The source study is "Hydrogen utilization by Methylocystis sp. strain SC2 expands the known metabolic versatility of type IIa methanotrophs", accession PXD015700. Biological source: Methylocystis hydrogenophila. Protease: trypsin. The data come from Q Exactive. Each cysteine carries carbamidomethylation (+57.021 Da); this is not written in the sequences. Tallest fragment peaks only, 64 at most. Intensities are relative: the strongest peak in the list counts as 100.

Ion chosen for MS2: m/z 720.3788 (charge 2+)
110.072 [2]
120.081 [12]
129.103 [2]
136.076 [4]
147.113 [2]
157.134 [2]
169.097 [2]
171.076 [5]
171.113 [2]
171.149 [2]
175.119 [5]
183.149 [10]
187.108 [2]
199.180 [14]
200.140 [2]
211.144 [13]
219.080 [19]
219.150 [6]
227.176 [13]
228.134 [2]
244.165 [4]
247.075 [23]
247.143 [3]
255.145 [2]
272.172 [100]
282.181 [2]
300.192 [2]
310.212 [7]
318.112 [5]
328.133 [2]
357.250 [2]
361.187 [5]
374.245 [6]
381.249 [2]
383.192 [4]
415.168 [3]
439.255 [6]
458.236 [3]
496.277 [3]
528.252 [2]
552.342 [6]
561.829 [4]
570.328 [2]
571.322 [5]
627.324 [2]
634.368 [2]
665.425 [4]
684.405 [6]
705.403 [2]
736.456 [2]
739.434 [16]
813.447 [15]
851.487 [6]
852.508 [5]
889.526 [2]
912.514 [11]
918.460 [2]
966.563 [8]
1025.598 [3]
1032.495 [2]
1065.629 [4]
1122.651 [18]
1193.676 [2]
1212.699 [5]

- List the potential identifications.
    DMAPLVELIADPR	99%

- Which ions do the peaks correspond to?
  272.172: y2
247.075: b2
219.080: a2
1122.651: y10
813.447: y7
199.180: internal LI-CO
227.176: internal LI
211.144: internal PL
912.514: y8
183.149: internal PL-CO
310.212: internal PLV
439.255: internal PLVE
552.342: internal PLVEL
684.405: y6
175.119: y1
318.112: b3
571.322: y5
665.425: internal PLVELI
561.829: y10++
458.236: y4
1025.598: y9
415.168: b4
282.181: internal APL
169.097: internal AP
528.252: b5
255.145: y2-NH3
381.249: internal APLV

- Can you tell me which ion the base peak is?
  Identity of m/z 272.172: y2 - the last 2 residues (PR), charge 1+.

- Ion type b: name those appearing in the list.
  b2, b3, b4 and b5.